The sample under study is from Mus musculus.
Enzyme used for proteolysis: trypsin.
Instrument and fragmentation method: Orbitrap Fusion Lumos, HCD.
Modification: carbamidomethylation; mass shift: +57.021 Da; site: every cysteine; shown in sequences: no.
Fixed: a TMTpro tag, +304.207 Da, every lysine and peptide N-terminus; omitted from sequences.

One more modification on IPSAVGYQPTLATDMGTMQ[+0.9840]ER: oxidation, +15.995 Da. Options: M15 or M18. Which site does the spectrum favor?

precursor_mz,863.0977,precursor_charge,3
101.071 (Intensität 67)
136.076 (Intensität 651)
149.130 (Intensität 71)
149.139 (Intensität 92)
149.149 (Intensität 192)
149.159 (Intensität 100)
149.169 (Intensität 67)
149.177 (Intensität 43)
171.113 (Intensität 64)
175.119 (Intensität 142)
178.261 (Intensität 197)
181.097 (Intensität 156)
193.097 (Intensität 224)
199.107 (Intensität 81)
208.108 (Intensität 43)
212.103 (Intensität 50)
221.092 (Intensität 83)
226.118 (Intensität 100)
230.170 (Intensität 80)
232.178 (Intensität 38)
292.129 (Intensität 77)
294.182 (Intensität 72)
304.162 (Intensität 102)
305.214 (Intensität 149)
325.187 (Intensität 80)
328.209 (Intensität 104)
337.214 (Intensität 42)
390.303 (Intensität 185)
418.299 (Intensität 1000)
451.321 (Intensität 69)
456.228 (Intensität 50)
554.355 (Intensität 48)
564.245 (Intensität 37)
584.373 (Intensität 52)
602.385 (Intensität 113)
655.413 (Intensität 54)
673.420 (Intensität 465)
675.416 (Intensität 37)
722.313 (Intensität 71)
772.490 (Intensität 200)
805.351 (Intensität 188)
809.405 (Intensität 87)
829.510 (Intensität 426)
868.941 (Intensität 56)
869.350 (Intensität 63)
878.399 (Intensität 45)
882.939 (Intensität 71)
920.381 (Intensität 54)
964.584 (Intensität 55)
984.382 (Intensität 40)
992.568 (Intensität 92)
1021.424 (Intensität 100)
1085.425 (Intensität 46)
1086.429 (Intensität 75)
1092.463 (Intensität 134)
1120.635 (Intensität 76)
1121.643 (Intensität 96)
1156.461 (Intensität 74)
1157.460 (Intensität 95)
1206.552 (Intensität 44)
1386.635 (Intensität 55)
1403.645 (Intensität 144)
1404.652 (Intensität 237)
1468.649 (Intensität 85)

So it is M15: IPSAVGYQPTLATDM[+15.9949]GTMQ[+0.9840]ER. Take y4 at 564.245 and y6 at 722.313: this evidence fits M15 and not M18.

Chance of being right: 95%
Peak annotations: 101.071: Imm-Q | 136.076: Imm-Y | 171.113: int(AV) | 175.119: y1 | 181.097: int(PT-H2O) | 193.097: int(GY-CO) | 199.107: int(PT) | 221.092: int(GY) | 226.118: int(QP) | 292.129: int(YQ) | 304.162: y2 | 305.214: tag ion | 390.303: a1 | 418.299: b1 | 564.245: y4 | 584.373: b3-H2O | 602.385: b3 | 655.413: b4-H2O | 673.420: b4 | 722.313: y6 | 772.490: b5 | 805.351: y7-CH4SO | 829.510: b6 | 869.350: y7 | 920.381: y8-CH4SO | 964.584: a7 | 984.382: y8 | 992.568: b7 | 1021.424: y9-CH4SO | 1085.425: y9 | 1092.463: y10-CH4SO | 1120.635: b8 | 1121.643: b8+i | 1156.461: y10 | 1157.460: y10+i | 1403.645: y13-CH4SO | 1404.652: y13-CH4SO+i